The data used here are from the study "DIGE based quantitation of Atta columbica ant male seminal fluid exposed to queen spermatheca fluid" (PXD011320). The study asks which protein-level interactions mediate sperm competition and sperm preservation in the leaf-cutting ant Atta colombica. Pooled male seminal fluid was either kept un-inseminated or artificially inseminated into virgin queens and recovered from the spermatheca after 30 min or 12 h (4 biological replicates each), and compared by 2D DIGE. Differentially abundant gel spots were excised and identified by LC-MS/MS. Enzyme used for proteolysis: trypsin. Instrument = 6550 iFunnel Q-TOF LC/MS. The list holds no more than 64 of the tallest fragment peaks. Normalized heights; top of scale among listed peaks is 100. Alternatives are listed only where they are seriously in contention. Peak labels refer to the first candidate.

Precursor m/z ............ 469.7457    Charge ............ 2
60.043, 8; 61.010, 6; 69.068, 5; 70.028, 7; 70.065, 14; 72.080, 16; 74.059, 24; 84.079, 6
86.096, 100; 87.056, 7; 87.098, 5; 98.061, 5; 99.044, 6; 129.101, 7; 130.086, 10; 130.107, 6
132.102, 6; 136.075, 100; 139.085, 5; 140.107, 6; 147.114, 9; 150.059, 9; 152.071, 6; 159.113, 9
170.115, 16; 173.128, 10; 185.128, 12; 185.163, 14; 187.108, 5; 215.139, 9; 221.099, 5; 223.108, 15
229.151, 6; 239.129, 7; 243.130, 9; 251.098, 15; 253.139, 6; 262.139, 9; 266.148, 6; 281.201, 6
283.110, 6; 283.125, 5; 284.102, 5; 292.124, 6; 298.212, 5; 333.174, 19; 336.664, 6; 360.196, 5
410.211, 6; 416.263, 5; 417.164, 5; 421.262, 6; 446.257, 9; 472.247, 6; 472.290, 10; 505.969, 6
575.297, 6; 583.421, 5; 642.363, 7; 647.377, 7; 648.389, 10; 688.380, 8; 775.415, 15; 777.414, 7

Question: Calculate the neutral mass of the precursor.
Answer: Take the m/z, subtract 1.00728, multiply what remains by 2, and you get 937.477 Da.

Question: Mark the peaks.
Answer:
60.043: Imm-S
84.079: Imm-K-NH3
86.096: Imm-L/I
87.098: Imm-L/I M+1
129.101: y1-H2O+
130.086: y1-NH3+
136.075: Imm-Y
147.114: y1+
185.128: internal IA
215.139: internal LE-CO
223.108: a2+
243.130: internal LE
251.098: b2+
262.139: y2+
333.174: y3+
446.257: y4+
575.297: y5+
688.380: y6+
775.415: y7+

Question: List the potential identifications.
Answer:
* YSLEIADK [very high]